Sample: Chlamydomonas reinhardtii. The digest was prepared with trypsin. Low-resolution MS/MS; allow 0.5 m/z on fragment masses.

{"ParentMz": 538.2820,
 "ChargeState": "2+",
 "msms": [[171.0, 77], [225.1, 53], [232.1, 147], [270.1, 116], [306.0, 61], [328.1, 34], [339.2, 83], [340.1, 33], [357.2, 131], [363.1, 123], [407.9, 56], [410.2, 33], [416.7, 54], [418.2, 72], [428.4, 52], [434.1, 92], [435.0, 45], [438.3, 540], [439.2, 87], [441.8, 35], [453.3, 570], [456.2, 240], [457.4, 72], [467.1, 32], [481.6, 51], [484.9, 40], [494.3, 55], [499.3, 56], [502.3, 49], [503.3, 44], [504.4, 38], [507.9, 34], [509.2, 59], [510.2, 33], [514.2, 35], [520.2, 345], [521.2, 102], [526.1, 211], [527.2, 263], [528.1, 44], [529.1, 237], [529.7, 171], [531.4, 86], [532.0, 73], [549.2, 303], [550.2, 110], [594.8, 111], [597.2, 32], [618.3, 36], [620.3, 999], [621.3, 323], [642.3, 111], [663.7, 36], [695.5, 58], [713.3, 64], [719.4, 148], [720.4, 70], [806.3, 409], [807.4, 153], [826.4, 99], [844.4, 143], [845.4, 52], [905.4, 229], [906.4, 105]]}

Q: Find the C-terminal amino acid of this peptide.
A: That is arginine (R).

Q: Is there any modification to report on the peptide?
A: No.

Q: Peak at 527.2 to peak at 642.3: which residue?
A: Gap of 115.1 observed, consistent with residue mass 115.0 for aspartate (D).

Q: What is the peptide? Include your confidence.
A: AVVSVADAMGR (almost certain)

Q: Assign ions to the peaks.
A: b(2) = 171.0 | y(2) = 232.1 | b(3) = 270.1 | b(4)-H2O = 339.2 | b(4) = 357.2 | y(3) = 363.1 | y(4) = 434.1 | b(5)-H2O = 438.3 | b(5)-H2O 13C = 439.2 | y(9)^2+ = 453.3 | b(5) = 456.2 | b(5) 13C = 457.4 | a(6) = 499.3 | b(6)-H2O = 509.2 | b(6) = 527.2 | b(6) 13C = 528.1 | parent-H2O^2+ = 529.1 | y(5) = 549.2 | y(5) 13C = 550.2 | y(6) = 620.3 | y(6) 13C = 621.3 | b(7) = 642.3 | b(8) = 713.3 | y(7) = 719.4 | y(7) 13C = 720.4 | y(8) = 806.3 | y(8) 13C = 807.4 | b(9)-H2O = 826.4 | b(9) = 844.4 | b(9) 13C = 845.4 | y(9) = 905.4 | y(9) 13C = 906.4

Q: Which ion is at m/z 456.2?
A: m/z 456.2 is assigned as b(5), that is, the first 5 residues (AVVSV), charge 1+.